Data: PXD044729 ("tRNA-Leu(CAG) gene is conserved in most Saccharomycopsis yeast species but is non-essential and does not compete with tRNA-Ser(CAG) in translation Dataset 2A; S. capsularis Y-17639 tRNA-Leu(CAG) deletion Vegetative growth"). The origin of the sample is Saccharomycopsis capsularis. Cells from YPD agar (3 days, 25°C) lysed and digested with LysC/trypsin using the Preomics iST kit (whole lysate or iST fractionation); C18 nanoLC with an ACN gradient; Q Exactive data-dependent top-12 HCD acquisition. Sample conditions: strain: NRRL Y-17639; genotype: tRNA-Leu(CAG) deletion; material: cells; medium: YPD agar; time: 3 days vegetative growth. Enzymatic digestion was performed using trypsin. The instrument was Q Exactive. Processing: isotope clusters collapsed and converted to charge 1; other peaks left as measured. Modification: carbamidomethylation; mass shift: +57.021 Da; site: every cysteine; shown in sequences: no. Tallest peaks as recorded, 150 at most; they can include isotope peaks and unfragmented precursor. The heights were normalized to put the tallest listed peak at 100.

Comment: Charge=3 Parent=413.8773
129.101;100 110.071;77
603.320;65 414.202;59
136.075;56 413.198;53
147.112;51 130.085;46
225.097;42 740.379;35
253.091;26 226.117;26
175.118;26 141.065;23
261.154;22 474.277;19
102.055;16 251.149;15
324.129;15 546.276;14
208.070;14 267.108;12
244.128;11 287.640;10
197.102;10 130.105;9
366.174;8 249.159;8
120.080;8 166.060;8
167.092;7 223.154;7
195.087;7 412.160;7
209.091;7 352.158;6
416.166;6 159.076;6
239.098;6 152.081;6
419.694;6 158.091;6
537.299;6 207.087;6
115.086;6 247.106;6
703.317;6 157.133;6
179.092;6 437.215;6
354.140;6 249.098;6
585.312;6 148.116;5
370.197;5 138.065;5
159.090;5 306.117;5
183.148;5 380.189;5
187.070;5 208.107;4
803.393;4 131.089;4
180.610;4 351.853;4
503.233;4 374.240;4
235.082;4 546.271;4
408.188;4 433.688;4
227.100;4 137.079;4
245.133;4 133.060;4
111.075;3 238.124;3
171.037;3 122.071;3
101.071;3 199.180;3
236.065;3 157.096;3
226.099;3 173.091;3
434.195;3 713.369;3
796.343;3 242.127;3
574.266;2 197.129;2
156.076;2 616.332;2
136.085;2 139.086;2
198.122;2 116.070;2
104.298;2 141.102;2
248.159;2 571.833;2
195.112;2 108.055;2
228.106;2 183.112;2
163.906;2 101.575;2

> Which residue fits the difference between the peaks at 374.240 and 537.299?
With a residue mass of 163.063, tyrosine (Y) matches the gap of 163.059.

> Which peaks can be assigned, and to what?
mz,ion
147.112,y1 +K
261.154,y2 +N
374.240,y3 +L
537.299,y4 +Y
803.393,y6 +HE
351.853,y8^3 +HI
187.070,b2 +AN[Deamidated]
324.129,b3 +H
437.215,b4 +I
574.266,b5 +H
287.640,b5^2
703.317,b6 +E
352.158,b6^2
433.688,b7^2 +Y
129.101,y1-18
130.085,y1-17
244.128,y2-17
306.117,b3-18
159.076,a2
546.276,a5
366.174,internal-N[Deamidated]HI
380.189,internal-IHE
503.233,internal-N[Deamidated]HIH
102.055,imm. E
110.071,imm. H
136.075,imm. Y
111.075,imm. H M+1
130.105,y1-18 M+1
131.089,y1-17 M+1
137.079,imm. Y M+1
148.116,y1 M+1
245.133,y2-17 M+1

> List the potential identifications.
- AN[Deamidated]HIHEYLNK 98%